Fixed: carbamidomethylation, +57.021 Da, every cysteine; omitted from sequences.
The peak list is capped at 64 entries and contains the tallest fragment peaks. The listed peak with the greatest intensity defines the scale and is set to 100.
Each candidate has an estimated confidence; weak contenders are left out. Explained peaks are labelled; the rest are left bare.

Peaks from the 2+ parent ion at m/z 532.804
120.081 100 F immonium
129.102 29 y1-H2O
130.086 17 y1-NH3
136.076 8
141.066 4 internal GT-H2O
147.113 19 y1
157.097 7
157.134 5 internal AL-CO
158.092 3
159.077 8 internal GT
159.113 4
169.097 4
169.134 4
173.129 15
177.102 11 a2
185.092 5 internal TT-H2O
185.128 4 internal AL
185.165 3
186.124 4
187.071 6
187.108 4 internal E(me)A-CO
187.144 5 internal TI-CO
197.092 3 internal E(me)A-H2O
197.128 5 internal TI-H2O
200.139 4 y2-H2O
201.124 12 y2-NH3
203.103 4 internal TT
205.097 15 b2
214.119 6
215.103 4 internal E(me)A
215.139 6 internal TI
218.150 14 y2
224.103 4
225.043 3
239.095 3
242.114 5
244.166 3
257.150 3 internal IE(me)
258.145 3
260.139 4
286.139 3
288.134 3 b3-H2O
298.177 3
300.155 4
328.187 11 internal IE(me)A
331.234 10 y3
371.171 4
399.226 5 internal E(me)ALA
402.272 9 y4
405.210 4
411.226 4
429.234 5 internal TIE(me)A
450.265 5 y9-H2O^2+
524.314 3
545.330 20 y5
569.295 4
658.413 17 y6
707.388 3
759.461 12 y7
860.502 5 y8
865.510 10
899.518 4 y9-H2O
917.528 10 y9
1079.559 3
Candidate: FGTTIE(me)ALAK - probable
PTMs: methylation on E6
Formula: C49H81N11O15
Share of listed intensity explained: 75%
Order taken from the database: none

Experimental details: A chain-elongating enrichment culture dominated by Clostridium kluyveri was grown in batch bioreactors with ethanol as the only substrate (or with added acetate or butyrate) to test whether the catabolic stoichiometry shifts, for example to direct ethanol-to-hexanoate conversion. Whole-cell shotgun proteomics compared biomass from the inoculum with samples taken at the start of later metabolic phases of the ethanol-only batch, each injected in technical replicate. Recorded for this sample: organism: Clostridium kluyveri-dominated enrichment culture; material: cell pellet; medium: mineral medium. enzyme=trypsin. Recorded with HCD fragmentation (instrument: Q Exactive).